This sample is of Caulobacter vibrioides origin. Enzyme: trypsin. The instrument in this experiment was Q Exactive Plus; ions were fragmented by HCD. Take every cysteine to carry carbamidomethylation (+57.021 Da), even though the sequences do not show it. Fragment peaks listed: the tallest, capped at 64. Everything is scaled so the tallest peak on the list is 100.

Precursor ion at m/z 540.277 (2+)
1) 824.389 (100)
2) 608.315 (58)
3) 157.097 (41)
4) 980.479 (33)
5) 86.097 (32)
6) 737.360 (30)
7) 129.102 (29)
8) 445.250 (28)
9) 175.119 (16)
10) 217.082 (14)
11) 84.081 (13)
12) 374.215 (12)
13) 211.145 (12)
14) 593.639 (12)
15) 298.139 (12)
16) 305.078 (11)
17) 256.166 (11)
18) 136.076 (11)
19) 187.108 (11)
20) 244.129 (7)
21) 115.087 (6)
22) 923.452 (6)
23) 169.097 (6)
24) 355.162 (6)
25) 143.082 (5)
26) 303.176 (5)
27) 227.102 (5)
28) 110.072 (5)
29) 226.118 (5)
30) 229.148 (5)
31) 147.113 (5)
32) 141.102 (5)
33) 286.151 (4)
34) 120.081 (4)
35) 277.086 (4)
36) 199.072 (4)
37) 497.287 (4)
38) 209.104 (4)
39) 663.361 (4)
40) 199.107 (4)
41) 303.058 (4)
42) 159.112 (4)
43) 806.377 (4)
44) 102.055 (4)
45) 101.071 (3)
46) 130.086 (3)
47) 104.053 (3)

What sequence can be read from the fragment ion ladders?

Precursor m/z 540.277 at 2+ works out to 1078.539 Da neutral mass.

y ladder, starting at 19.018 for water plus a proton, read from the C-terminus:
y1 175.119: +156.101 = R
y2 303.176: +128.057 = Q
y3 374.215: +71.039 = A
y4 445.250: +71.035 = A
y5 608.315: +163.065 = Y
y6 737.360: +129.045 = E
y7 824.389: +87.029 = S
y8 923.452: +99.063 = V
y9 980.479: +57.027 = G
Between the last y ion and the whole peptide (MH+): 99.07 = V

The b-ion series, read from the N-terminus, with a start of 1.007 (one proton):
b(n) 157.097: +156.090 = possibly R, or G + V
b(n) 256.166: +99.069 = V

The peptide that matches is VGVSEYAAQR, with a calculated mass of 1078.541 Da.

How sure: confident, 99%
Explained peaks:
y1 175.119
y2 303.176
y3 374.215
y4 445.250
y5 608.315
y6 737.360
y7 824.389
y8 923.452
y9 980.479
b2 157.097
b3 256.166
y2-17 286.151
y7-18 806.377
a2 129.102
int AA-28 115.087
int AA 143.082
int VS-28 159.112
int VS-18 169.097
int VS 187.108
int SE-18 199.072
int SE 217.082
int GVS-18 226.118
int GVS 244.129
immonium Q 101.071
immonium E 102.055
immonium Y 136.076